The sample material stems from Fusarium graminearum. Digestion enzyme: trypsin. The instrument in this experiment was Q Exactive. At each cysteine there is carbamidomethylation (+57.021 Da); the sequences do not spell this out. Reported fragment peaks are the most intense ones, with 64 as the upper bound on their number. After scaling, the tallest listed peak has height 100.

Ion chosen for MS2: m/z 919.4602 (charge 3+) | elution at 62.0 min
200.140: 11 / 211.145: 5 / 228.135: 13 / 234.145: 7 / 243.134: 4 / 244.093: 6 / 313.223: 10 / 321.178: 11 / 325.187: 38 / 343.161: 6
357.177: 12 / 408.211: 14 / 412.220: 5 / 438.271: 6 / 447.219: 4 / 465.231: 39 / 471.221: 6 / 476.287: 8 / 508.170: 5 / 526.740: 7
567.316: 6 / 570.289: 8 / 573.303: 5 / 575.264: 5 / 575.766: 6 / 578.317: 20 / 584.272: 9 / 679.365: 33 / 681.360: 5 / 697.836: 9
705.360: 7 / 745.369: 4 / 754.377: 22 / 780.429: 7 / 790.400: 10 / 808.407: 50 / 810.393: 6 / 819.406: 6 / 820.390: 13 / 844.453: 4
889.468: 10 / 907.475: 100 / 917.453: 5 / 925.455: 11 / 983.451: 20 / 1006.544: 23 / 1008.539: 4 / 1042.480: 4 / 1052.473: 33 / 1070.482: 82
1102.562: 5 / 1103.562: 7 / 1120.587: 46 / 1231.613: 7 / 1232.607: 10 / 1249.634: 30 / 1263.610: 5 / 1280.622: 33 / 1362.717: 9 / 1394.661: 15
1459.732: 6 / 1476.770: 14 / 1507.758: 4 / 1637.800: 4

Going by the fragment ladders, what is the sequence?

The 3+ precursor ion, m/z 919.4602, has neutral mass 2755.359 Da.

Stepping through the y ions from the C-terminus, beginning from water plus a proton (19.018):
y2 234.145: +215.127 = a gap consistent with K + S
y3 321.178: +87.033 = S
y4 408.211: +87.033 = S
y5 465.231: +57.020 = G
y6 578.317: +113.086 = L/I
y7 679.365: +101.048 = T
y8 808.407: +129.042 = E
y9 907.475: +99.068 = V
y10 1006.544: +99.069 = V
y11 1120.587: +114.043 = N
y12 1249.634: +129.047 = E
y13 1362.717: +113.083 = L/I
y14 1476.770: +114.053 = N
Interval from the last y ion to the full peptide (MH+): 1279.60 = residues left unassigned

b-ion ladder, read starting at the N-terminus, from a single proton (1.007):
b2 200.140: +199.133 = a gap consistent with A + K
b3 313.223: +113.083 = L/I
b4 476.287: +163.064 = Y
b6 705.360: +229.073 = a gap consistent with D + N
b7 820.390: +115.030 = D
b8 983.451: +163.061 = Y
b9 1070.482: +87.031 = S
b11 1280.622: +210.140 = a gap consistent with L/I + P
b12 1394.661: +114.039 = N
b13 1507.758: +113.097 = L/I

So far the sequence reads <199.133>LY<229.073>DYS<210.140>NLENVVETLGSS<215.127>, with masses in place of the unread parts. L is written for L/I.

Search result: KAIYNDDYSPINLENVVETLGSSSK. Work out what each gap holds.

199.133: KA, 199.132 by calculation
229.073: ND, 229.070 by calculation
210.140: PI, 210.137 by calculation
215.127: SK, 215.127 by calculation
Its calculated mass is 2755.355 Da, and the precursor gives 2755.359.

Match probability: 99%
Ion assignments: b2 200.140, internal PI 211.145, internal IN 228.135, y2 234.145, internal LE 243.134, internal EN 244.093, b3 313.223, y3 321.178, internal PIN 325.187, internal ENV 343.161, internal NLE 357.177, y4 408.211, internal SPIN 412.220, internal PINL 438.271, y5-18 447.219, y5 465.231, internal NLEN 471.221, b4 476.287, internal YNDD 508.170, b9-18^2+ 526.740, internal PINLE 567.316, b5-17 573.303, b10-18^2+ 575.264, b10-18^2+ isotope 575.766, y6 578.317, b10^2+ 584.272, y7 679.365, internal PINLEN 681.360, b12^2+ 697.836, b6 705.360, b13-18^2+ 745.369, b13^2+ 754.377, y8-18 790.400, y8 808.407, b14-17^2+ 810.393, b7 820.390, y9-18 889.468, y9 907.475, b16^2+ 925.455, b8 983.451, y10 1006.544, a9 1042.480, b9-18 1052.473, b9 1070.482, y11-17 1103.562, y11 1120.587, y12-18 1231.613, y12-17 1232.607, y12 1249.634, b11 1280.622, y13 1362.717, b12 1394.661, y14-17 1459.732, y14 1476.770, b13 1507.758